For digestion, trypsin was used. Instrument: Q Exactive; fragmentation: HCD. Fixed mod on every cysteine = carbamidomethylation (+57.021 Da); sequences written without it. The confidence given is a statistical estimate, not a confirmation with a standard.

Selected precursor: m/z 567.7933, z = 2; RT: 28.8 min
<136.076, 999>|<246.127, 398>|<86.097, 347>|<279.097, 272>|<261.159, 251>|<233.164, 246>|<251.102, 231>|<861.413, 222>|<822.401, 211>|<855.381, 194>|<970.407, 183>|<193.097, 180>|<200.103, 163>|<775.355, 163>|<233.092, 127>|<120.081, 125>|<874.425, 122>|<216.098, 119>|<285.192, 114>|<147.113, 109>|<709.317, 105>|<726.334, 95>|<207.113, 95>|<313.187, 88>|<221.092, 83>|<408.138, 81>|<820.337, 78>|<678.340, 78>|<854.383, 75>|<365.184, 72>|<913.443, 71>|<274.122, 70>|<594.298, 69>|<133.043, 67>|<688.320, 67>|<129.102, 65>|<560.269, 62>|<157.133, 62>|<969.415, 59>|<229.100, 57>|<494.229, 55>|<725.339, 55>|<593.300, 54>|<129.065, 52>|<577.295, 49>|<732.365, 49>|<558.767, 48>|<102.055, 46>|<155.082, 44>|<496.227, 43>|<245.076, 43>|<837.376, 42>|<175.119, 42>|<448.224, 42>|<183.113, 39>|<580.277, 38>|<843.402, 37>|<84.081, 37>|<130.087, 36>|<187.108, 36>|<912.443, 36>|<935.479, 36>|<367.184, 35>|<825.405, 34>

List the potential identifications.
AGAIIENMSTK
How sure: firm

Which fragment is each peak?
Imm-L/I = 86.10, y7 = 822.40, b3 = 200.10, a4 = 285.19, y1 = 147.11, y6 = 709.32, b4 = 313.19, y1-H2O = 129.10, b2 = 129.07, Imm-E = 102.06, y4-H2O = 448.22, y5 = 580.28, Imm-K-NH3 = 84.08, y1-NH3 = 130.09, y8 = 935.48
Further peaks fit a co-eluting peptide: GYSFTTTAER (2+), giving y1 = 175.12, b2 = 221.09, y5 = 577.30, y6 = 678.34, y7 = 825.41, y8 = 912.44